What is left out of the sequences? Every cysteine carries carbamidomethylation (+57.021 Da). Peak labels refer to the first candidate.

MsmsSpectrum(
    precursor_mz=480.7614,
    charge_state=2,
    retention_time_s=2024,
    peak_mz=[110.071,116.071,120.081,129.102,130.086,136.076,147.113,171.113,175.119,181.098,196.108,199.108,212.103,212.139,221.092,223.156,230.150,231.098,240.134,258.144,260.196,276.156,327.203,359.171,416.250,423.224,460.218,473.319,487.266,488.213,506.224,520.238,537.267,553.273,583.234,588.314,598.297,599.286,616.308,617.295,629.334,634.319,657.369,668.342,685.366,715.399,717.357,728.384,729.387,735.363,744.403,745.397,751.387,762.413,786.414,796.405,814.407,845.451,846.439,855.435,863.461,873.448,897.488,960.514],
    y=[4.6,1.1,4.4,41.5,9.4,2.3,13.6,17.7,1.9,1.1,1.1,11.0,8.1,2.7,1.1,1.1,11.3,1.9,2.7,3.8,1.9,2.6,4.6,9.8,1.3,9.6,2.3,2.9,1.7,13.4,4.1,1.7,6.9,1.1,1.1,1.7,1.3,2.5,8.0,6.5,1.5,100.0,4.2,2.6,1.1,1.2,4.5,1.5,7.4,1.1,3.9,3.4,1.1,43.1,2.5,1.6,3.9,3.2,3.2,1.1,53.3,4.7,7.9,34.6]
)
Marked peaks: 147.113 (y1 +K); 276.156 (y2 +E); 423.224 (y3 +F); 537.267 (y4 +N); 634.319 (y5 +P); 762.413 (y6 +K); 863.461 (y7 +T); 199.108 (b2 +PT); 327.203 (b3 +K); 685.366 (b6 +PNF); 814.407 (b7 +E); 129.102 (y1-H2O); 130.086 (y1-NH3); 258.144 (y2-H2O); 520.238 (y4-NH3); 616.308 (y5-H2O); 617.295 (y5-NH3); 744.403 (y6-H2O); 845.451 (y7-H2O); 846.439 (y7-NH3); 181.098 (b2-H2O); 668.342 (b6-NH3); 796.405 (b7-H2O); 171.113 (a2); 657.369 (a6); 786.414 (a7); 960.514 (p); 212.103 (int. PN); 212.139 (int. TK-H2O); 230.150 (int. TK); 359.171 (int. PNF); 487.266 (int. KPNF); 488.213 (int. PNFE); 120.081 (F immonium)
Rank 1: PTKPNFEK
Conf.: confident, 99%
Error: +0.6 ppm | Backbone bonds with an ion: 7 of 7 | Observed mass: 959.508 Da | Termini: one end was not made by the enzyme | Order taken from the database: none

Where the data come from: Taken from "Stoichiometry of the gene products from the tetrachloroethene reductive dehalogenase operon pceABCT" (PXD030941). Proteins were digested with trypsin. MS instrument: Orbitrap Exploris 480.